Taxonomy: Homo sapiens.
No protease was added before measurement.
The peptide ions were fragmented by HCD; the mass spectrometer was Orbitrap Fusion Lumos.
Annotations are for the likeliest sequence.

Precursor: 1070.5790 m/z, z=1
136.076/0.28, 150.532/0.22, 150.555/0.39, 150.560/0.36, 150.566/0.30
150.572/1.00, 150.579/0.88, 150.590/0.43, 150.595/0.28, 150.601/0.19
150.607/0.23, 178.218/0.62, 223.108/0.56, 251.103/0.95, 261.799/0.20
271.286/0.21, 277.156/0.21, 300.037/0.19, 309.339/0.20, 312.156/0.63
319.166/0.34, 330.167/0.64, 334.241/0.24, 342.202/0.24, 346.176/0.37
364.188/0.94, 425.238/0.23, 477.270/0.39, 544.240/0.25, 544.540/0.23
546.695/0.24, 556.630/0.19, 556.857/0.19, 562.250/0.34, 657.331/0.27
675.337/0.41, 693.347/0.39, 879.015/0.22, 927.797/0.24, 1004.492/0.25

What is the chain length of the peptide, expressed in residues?
9 residues long.

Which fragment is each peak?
{"251.103": "b2 +SY", "364.188": "b3 +I", "477.270": "b4 +L", "693.347": "b6 +DT", "675.337": "b6-18", "223.108": "a2", "312.156": "internal LDT-18", "330.167": "internal LDT", "342.202": "internal ILD", "136.076": "Imm-Y"}

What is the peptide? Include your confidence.
SYILDTLVF (95%)